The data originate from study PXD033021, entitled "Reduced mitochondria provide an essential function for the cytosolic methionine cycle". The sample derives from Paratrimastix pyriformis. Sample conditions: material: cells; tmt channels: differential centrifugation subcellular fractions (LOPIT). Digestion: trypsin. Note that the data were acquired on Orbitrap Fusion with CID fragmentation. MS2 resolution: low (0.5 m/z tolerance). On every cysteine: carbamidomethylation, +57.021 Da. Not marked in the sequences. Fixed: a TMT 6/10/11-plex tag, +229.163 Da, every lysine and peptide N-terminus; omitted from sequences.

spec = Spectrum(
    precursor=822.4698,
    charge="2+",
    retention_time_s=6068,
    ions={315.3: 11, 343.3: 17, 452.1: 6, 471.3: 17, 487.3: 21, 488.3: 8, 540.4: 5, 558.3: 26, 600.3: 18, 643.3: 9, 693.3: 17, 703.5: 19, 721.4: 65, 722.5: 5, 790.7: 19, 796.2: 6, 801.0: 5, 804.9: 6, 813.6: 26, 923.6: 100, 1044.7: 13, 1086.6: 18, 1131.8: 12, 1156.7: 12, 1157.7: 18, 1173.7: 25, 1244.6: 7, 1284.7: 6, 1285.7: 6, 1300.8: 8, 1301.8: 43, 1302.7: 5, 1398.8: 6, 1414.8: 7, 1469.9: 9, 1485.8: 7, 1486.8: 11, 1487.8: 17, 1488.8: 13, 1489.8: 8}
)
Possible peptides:
1. LQSYPPEQLIAR | 0.95
Mods: only the fixed ones; Precursor error: +0.3 ppm; Share of listed intensity explained: 74%; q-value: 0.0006; From protein: CDK5 regulatory subunit-associated protein (PAPYR_4026, A0ABQ8UL81); Precursor neutral mass: 1642.925 Da; Stretches of unproven order: P5-E7, Q8-I10
Labelled peaks: 315.3 [a1]; 343.3 [b1]; 471.3 [b2]; 540.4 [b3-H2O]; 558.3 [b3]; 600.3 [y5]; 693.3 [a4]; 703.5 [b4-H2O]; 721.4 [b4]; 722.5 [b4 M+1]; 790.7 [a5]; 813.6 [precursor-H2O^2]; 923.6 [y8]; 1044.7 [b7]; 1086.6 [y9]; 1156.7 [y10-NH3]; 1173.7 [y10]; 1284.7 [y11-NH3]; 1301.8 [y11]; 1302.7 [y11 M+1]; 1398.8 [b10]; 1469.9 [b11]